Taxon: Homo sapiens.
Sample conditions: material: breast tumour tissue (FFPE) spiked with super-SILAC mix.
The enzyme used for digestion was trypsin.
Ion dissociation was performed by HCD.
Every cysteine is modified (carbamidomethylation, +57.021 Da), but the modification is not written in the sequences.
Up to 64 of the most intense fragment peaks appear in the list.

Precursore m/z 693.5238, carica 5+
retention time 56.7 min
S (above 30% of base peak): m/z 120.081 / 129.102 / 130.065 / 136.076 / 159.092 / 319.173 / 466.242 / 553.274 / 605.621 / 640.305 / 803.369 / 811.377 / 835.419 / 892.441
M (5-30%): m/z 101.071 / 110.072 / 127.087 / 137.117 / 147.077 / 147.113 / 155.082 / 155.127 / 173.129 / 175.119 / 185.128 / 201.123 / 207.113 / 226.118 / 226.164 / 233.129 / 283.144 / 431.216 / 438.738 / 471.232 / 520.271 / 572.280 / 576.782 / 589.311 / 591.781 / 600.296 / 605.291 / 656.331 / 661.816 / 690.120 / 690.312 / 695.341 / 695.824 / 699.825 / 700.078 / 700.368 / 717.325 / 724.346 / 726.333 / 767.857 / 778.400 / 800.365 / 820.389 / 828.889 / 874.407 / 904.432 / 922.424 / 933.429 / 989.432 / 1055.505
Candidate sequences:
1. NREATKGFYDKDSSGWSSSKDKDAYSSFGSR (confident)
Molecular formula: C148H219N43O54
Monoisotopic mass: 3462.5713 Da
Precursor error: +3.3 ppm
Explained intensity: 46%
Observed mass: 3462.583 Da
Order not fixed by the main ion series: N1-A4, G7-D10, K11-G15, S19-K22, G29-S30
Peak identities: y1 175.12; y3 319.17; y4 466.24; y5 553.27; y6 640.31; y7 803.37; y8 874.41; y9 989.43; y13 2+ 724.35; y14 2+ 767.86; y15 2+ 811.38; b4 471.23; b5 572.28; b6 700.37; b10 2+ 591.78; b15 2+ 828.89; p-NH3 5+ 690.12; immonium F 120.08; immonium Y 136.08; immonium W 159.09